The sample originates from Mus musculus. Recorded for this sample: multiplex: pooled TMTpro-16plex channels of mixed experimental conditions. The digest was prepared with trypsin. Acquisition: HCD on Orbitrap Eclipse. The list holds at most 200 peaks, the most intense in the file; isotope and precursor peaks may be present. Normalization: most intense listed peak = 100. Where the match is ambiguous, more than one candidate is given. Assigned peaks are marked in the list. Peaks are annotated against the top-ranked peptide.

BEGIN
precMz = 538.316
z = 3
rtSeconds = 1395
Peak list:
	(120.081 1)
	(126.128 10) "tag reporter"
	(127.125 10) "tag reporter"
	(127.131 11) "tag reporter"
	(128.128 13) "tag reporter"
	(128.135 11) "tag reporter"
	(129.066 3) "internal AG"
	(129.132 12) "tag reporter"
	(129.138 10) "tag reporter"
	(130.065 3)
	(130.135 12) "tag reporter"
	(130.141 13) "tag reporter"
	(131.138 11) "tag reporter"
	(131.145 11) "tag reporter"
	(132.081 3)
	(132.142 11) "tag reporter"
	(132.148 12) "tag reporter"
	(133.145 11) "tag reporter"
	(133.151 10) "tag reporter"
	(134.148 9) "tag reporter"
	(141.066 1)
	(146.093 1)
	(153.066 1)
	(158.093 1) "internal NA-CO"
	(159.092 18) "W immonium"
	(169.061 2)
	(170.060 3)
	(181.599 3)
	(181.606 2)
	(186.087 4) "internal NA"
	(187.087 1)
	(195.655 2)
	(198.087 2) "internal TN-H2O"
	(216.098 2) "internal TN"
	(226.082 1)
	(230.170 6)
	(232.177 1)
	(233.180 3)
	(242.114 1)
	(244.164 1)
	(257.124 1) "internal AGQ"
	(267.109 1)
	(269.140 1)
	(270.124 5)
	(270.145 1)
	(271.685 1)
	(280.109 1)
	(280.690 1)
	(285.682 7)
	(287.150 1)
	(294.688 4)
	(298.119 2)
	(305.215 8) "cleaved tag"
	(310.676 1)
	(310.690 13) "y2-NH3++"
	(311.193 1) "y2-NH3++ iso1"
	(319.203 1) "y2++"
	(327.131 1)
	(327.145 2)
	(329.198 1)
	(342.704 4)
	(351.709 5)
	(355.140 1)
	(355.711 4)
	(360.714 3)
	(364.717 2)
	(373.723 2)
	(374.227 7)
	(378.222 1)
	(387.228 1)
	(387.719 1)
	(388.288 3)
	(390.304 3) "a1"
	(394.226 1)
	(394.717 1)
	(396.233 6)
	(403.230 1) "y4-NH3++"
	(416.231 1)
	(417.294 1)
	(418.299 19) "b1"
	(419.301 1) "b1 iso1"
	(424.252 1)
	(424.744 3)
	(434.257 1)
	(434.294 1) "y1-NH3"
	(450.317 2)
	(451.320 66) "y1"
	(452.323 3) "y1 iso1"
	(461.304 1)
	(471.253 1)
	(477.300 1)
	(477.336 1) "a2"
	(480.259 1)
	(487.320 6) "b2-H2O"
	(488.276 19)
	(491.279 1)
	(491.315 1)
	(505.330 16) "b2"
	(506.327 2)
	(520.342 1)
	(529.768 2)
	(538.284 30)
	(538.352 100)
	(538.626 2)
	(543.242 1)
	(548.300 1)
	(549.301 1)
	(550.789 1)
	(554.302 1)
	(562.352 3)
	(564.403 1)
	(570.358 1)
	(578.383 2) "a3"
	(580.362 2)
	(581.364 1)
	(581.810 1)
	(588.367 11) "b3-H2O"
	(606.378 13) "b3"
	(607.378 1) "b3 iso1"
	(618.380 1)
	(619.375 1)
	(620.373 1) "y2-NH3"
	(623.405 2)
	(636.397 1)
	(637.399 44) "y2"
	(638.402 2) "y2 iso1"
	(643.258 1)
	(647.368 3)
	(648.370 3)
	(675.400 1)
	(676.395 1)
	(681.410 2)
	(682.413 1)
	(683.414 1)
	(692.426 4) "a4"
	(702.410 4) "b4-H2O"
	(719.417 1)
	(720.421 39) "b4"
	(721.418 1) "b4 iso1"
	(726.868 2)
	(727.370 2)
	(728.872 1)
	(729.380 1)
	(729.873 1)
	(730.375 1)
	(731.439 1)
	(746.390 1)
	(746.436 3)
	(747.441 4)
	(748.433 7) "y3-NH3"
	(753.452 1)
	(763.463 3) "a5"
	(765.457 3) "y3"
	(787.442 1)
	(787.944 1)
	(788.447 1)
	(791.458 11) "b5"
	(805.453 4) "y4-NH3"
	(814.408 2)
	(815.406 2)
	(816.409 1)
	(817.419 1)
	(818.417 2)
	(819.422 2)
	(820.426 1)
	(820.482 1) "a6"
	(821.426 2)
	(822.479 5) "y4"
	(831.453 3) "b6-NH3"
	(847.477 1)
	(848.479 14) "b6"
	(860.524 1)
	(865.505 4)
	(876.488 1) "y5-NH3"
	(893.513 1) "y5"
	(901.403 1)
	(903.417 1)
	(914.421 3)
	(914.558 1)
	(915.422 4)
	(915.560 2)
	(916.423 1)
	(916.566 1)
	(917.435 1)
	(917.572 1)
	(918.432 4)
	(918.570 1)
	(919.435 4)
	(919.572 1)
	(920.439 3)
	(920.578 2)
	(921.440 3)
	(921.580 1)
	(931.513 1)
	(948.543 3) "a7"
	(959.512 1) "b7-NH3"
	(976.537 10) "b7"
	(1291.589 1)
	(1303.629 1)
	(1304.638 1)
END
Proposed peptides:
- [TMTpro]-LSTNAGQWK[TMTpro] (confidence 0.99)
Modified residues: a TMTpro tag on the N-terminus and a TMTpro tag on K9 | Monoisotopic mass: 1611.9230 Da | Share of listed intensity explained: 59% | Protein match: Armadillo-like helical domain-containing protein 3 (Armh3, Q6PD19) | Location: 572-580 | Protein's organism: Mus musculus